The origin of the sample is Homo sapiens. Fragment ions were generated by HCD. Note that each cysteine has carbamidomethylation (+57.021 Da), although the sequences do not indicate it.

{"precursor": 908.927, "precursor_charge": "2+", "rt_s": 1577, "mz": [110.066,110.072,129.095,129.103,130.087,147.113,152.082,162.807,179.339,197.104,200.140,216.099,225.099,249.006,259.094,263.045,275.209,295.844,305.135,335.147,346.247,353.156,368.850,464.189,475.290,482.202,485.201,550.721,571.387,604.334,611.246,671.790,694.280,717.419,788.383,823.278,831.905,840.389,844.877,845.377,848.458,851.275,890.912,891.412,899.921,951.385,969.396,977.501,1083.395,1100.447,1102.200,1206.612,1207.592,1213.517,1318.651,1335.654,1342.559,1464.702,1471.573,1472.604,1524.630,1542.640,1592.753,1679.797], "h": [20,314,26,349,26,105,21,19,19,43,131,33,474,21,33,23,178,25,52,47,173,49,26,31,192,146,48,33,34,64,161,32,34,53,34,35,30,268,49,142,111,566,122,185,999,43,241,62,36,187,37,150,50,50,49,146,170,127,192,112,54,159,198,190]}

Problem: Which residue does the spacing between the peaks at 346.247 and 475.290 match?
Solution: They sit 129.043 apart, and that matches glutamate (E) (residue mass 129.043).

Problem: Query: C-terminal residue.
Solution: Residue: lysine (K).

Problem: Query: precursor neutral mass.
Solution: The m/z less the proton mass (1.00728), all multiplied by 2, is 1815.839 Da.

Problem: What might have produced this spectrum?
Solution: HSQEETQEMLEEAKK - secure

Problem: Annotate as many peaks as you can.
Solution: [(110.072, "imm(H)"), (129.103, "y(1)-H2O"), (130.087, "y(1)-NH3"), (147.113, "y(1)"), (197.104, "a(2)"), (200.140, "internal AK"), (216.099, "internal SQ"), (225.099, "b(2)"), (259.094, "internal EE"), (275.209, "y(2)"), (335.147, "b(3)-H2O"), (346.247, "y(3)"), (353.156, "b(3)"), (464.189, "b(4)-H2O"), (475.290, "y(4)"), (482.202, "b(4)"), (485.201, "b(8)²⁺"), (550.721, "b(9)²⁺"), (604.334, "y(5)"), (611.246, "b(5)"), (671.790, "b(11)²⁺"), (694.280, "b(6)-H2O"), (717.419, "y(6)"), (840.389, "y(14)²⁺"), (848.458, "y(7)"), (899.921, "prec-H2O²⁺"), (951.385, "b(8)-H2O"), (969.396, "b(8)"), (977.501, "y(8)"), (1083.395, "b(9)-NH3"), (1100.447, "b(9)"), (1206.612, "y(10)"), (1213.517, "b(10)"), (1335.654, "y(11)"), (1342.559, "b(11)"), (1464.702, "y(12)"), (1524.630, "b(13)-H2O"), (1542.640, "b(13)"), (1592.753, "y(13)"), (1679.797, "y(14)")]